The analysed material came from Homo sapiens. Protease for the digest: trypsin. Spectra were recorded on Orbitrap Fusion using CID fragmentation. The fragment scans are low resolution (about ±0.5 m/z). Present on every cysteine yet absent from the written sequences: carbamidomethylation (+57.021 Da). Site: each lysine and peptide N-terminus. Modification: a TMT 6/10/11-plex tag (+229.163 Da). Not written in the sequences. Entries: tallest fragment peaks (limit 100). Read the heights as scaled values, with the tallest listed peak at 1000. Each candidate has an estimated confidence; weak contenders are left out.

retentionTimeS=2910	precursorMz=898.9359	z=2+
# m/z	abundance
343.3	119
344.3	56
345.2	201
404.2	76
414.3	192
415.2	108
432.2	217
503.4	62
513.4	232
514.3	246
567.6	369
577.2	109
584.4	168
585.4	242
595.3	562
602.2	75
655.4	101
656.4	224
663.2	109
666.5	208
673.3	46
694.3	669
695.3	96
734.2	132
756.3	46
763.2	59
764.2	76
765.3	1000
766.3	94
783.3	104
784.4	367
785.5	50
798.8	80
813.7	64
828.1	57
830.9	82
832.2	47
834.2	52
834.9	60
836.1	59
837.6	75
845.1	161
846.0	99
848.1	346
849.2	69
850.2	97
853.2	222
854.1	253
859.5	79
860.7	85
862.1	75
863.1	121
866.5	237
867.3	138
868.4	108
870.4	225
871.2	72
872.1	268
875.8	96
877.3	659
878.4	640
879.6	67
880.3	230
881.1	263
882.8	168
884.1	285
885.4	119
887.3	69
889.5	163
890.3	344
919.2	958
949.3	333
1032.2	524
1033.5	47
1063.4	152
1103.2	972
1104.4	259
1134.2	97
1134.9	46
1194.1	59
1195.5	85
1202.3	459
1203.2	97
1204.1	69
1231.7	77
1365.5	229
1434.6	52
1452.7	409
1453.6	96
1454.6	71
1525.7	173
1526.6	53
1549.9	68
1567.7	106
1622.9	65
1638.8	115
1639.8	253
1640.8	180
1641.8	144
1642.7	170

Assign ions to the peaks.
343.3 y3
345.2 b1
404.2 a2
432.2 b2
577.2 b3-18
595.3 b3
663.2 y5
694.3 b4
695.3 b4+i
734.2 y6
765.3 b5
766.3 b5+i
848.1 y7
849.2 y7+i
850.2 a6
890.3 parent-18(2+)
919.2 y8
949.3 b7
1032.2 y9
1063.4 b8
1103.2 y10
1202.3 y11
1203.2 y11+i
1365.5 y12
1434.6 y13-18
1452.7 y13
1453.6 y13+i
1525.7 b12
1526.6 b12+i

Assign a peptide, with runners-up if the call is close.
DSYVAIANACCAPR
How sure: very high, 99%